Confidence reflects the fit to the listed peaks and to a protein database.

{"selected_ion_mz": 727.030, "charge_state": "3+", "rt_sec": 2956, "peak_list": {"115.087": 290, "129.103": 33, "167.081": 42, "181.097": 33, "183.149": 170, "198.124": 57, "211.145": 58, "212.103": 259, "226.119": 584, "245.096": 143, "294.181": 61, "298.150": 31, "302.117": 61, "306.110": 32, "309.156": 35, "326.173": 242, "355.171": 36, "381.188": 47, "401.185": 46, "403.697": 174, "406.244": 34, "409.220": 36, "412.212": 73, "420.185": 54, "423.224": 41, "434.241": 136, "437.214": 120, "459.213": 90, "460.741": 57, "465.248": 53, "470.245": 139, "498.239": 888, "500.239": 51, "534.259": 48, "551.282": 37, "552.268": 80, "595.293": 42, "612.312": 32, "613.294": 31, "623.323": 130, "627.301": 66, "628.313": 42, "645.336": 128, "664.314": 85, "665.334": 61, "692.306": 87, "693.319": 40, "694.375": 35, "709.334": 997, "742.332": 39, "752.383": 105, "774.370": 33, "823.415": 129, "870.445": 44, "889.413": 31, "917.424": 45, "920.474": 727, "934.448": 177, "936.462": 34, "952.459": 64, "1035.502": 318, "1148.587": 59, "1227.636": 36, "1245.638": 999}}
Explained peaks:
y2: 294.181
y3: 423.224
y4: 552.268
y6: 752.383
y7: 823.415
y7 2+: 412.212
y8: 920.474
y8 2+: 460.741
y9: 1035.502
y10: 1148.587
y11: 1245.638
y11 2+: 623.323
b2: 245.096
b3: 302.117
b5: 498.239
b6: 595.293
b7: 709.334
b9: 934.448
y1-H2O: 129.103
y4-H2O: 534.259
y7-NH3 2+: 403.697
y11-H2O: 1227.636
b2-CH4SO: 181.097
b5-CH4SO: 434.241
b7-CH4SO: 645.336
b7-NH3: 692.306
b9-CH4SO: 870.445
b9-NH3: 917.424
a5: 470.245
internal-PI-CO: 183.149
internal-PQ-CO: 198.124
internal-PI: 211.145
internal-PN: 212.103
internal-PQ: 226.119
internal-PNP: 309.156
internal-PID: 326.173
internal-M(ox)GPV: 401.185
internal-PNPQ: 437.214
internal-SLEE: 459.213
internal-PQPID: 551.282
internal-PASLEE: 627.301
Plausible peptides:
- PM(ox)GPVPNPQPIDPASLEEFK [secure]
PTMs: oxidation on M2 | Molecular formula: C98H151N23O31S | Calculated mass: 2178.0667 Da | Intensity explained: 86% | Backbone bonds with an ion: 14 of 19 | Protein: Plasmalemma vesicle-associated protein (PLVAP, Q9BX97) | Residues: 403-422 | Organism: Homo sapiens | Order not shown by the fragments: P1-M2, P4-V5, P8-Q9, S15-L16, F19-K20

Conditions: The sample is from Homo sapiens. Peptides were generated by digestion with trypsin. Tandem mass spectra were obtained by HCD.